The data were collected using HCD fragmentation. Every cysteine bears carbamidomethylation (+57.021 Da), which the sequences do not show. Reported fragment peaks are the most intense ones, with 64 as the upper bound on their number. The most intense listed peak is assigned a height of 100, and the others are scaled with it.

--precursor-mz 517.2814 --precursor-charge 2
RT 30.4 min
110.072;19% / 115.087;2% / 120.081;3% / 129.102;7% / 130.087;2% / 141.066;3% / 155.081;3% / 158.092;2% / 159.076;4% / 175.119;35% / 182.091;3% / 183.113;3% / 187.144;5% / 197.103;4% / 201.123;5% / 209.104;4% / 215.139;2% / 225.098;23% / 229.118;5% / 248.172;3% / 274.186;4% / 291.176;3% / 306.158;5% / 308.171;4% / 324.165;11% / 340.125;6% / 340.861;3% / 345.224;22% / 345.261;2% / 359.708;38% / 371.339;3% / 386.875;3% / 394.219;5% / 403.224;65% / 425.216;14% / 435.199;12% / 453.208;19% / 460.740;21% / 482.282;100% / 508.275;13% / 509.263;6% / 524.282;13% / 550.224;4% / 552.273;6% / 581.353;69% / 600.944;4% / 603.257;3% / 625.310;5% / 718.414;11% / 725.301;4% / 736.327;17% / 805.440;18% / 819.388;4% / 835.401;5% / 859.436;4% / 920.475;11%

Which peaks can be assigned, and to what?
{"110.072": "imm H", "158.092": "y1-NH3", "175.119": "y1", "197.103": "SH-CO internal", "201.123": "a2", "209.104": "HA internal", "225.098": "SH internal", "229.118": "b2", "274.186": "y2", "291.176": "y5²⁺", "308.171": "VHA internal", "324.165": "SHV internal", "340.125": "DSH internal", "345.224": "y3", "359.708": "y6²⁺", "394.219": "y7-H2O²⁺", "403.224": "y7²⁺", "425.216": "a4", "435.199": "b4-H2O", "453.208": "b4", "460.740": "y8²⁺", "482.282": "y4", "508.275": "p-H2O²⁺", "524.282": "a5", "552.273": "b5", "581.353": "y5", "718.414": "y6", "805.440": "y7", "859.436": "b8", "920.475": "y8"}

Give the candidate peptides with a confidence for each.
LDSHVHAVR
Match probability: 99%

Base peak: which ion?
m/z 482.282 is y4: the last 4 residues (HAVR), charge 1+.

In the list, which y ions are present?
y1, y2, y3, y4, y5, y6, y7 and y8.

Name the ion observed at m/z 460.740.
m/z: 460.740 | Ion: y8²⁺ | Description: the last 8 residues (DSHVHAVR), charge 2+